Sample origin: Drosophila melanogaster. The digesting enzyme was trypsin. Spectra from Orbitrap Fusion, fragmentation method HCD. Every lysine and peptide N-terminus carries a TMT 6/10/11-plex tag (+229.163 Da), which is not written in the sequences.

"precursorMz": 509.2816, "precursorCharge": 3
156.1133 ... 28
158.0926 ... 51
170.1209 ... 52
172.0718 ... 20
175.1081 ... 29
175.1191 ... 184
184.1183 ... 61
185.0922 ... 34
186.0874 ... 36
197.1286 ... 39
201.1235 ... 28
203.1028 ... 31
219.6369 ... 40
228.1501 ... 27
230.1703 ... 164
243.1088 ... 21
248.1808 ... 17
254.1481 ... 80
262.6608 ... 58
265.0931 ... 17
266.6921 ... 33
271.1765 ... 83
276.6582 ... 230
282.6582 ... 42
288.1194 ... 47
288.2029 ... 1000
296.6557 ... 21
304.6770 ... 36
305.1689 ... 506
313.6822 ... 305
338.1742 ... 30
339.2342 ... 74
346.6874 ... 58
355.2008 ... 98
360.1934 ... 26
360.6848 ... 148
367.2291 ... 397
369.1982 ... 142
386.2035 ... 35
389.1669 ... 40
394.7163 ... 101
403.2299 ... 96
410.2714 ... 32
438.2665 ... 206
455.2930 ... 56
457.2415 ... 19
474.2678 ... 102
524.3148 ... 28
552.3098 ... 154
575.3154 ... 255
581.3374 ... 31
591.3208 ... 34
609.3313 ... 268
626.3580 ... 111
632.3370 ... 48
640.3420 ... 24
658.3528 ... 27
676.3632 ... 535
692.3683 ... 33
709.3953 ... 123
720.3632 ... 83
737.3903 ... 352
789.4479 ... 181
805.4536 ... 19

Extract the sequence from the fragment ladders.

Precursor m/z 509.2816 at 3+ works out to 1524.823 Da neutral mass.

y ladder, starting at 19.018 for water plus a proton, read from the C-terminus:
y1 175.1191: +156.1013 = R
y2 288.2029: +113.0838 = L/I
y3 403.2299: +115.0270 = D
y4 474.2678: +71.0379 = A
y5 575.3154: +101.0476 = T
y6 676.3632: +101.0478 = T
y7 789.4479: +113.0847 = L/I
Subtracting the last y ion from MH+: 736.38 = residues not identified by this step

b series, read from the N-terminus, beginning at a proton (1.007):
b1 367.2291: +366.2218 = H with the terminal +229.16
b2 438.2665: +71.0374 = A
b3 552.3098: +114.0433 = N
b4 609.3313: +57.0215 = G
b5 737.3903: +128.0590 = Q

The peptide comes out as HANGQITTADLR, calculated mass 1524.821 Da. Note that the steps do not separate L from I.

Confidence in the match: 0.99
Fragment matches:
m/z 175.1191: y1
m/z 288.2029: y2
m/z 403.2299: y3
m/z 474.2678: y4
m/z 575.3154: y5
m/z 676.3632: y6
m/z 789.4479: y7
m/z 367.2291: b1
m/z 184.1183: b1^2
m/z 438.2665: b2
m/z 219.6369: b2^2
m/z 552.3098: b3
m/z 276.6582: b3^2
m/z 609.3313: b4
m/z 305.1689: b4^2
m/z 737.3903: b5
m/z 369.1982: b5^2
m/z 158.0926: y1-NH3
m/z 271.1765: y2-NH3
m/z 386.2035: y3-NH3
m/z 457.2415: y4-NH3
m/z 658.3528: y6-H2O
m/z 591.3208: b4-H2O
m/z 296.6557: b4-NH3^2
m/z 720.3632: b5-NH3
m/z 360.1934: b5-H2O^2
m/z 360.6848: b5-NH3^2
m/z 339.2342: a1
m/z 410.2714: a2
m/z 524.3148: a3
m/z 581.3374: a4
m/z 709.3953: a5
m/z 172.0718: int NG
m/z 175.1081: int TT-CO
m/z 185.0922: int TT-H2O
m/z 186.0874: int AN
m/z 203.1028: int TT
m/z 243.1088: int ANG
m/z 288.1194: int TAD
m/z 389.1669: int TTAD
m/z 230.1703: tag ion